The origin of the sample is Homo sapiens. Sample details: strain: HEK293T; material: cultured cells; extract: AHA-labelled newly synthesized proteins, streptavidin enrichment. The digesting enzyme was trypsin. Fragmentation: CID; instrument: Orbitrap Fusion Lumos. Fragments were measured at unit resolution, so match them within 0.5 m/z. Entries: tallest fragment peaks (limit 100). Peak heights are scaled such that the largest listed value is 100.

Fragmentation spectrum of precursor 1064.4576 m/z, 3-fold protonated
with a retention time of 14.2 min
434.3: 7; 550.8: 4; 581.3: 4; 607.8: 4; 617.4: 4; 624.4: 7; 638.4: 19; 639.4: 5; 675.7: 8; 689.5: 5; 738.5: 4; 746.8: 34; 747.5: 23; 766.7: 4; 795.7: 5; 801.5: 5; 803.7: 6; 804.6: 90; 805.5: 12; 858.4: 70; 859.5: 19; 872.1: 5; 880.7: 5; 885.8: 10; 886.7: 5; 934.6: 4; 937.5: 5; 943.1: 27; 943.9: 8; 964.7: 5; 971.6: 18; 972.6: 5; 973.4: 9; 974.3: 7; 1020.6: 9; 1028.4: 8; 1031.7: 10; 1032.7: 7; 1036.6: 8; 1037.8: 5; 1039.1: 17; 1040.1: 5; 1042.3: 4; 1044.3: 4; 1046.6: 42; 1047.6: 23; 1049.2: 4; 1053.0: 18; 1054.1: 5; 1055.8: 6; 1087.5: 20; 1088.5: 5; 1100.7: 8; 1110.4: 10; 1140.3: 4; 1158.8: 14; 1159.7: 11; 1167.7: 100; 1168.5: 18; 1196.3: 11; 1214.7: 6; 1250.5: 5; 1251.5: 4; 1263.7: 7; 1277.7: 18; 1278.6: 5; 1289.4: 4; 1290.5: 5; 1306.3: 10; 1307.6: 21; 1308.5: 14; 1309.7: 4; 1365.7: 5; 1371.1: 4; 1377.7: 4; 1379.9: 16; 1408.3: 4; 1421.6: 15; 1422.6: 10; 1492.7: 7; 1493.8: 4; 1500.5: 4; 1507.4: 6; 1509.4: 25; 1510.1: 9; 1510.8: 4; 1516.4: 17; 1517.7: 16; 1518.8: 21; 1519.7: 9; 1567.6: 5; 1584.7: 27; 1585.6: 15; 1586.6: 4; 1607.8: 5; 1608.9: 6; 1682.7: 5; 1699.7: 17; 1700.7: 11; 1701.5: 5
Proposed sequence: (+304.21)-R(+14.02)GAYGGGYGGYDDYNGYNDGYGFGSDR [0.80]
Neutral mass: 3190.351 Da
Ions assigned: y4 = 434.3 | y5 = 581.3 | b10^2 = 607.8 | y6 = 638.4 | y6+i = 639.4 | b11^2 = 689.5 | b12^2 = 746.8 | y7 = 801.5 | b13^2 = 804.6 | y8 = 858.4 | y8+i = 859.5 | b6 = 880.7 | b14^2 = 885.8 | b7 = 937.5 | b15^2 = 943.1 | b16^2 = 971.6 | y9 = 973.4 | y9+i = 974.3 | y19^2 = 1046.6 | b17^2 = 1053.0 | y10 = 1087.5 | y10+i = 1088.5 | b8 = 1100.7 | b18^2 = 1110.4 | b19-H2O^2 = 1158.8 | b19^2 = 1167.7 | b20^2 = 1196.3 | b10 = 1214.7 | y11 = 1250.5 | y11+i = 1251.5 | b21^2 = 1277.7 | y12-NH3 = 1290.5 | b22^2 = 1306.3 | y12 = 1307.6 | y12+i = 1308.5 | b11 = 1377.7 | b23^2 = 1379.9 | b24^2 = 1408.3 | y13 = 1421.6 | y13+i = 1422.6 | b12 = 1492.7 | b12+i = 1493.8 | b26^2 = 1509.4 | y14 = 1584.7 | y14+i = 1585.6 | b13 = 1607.8 | b13+i = 1608.9 | y15 = 1699.7 | y15+i = 1700.7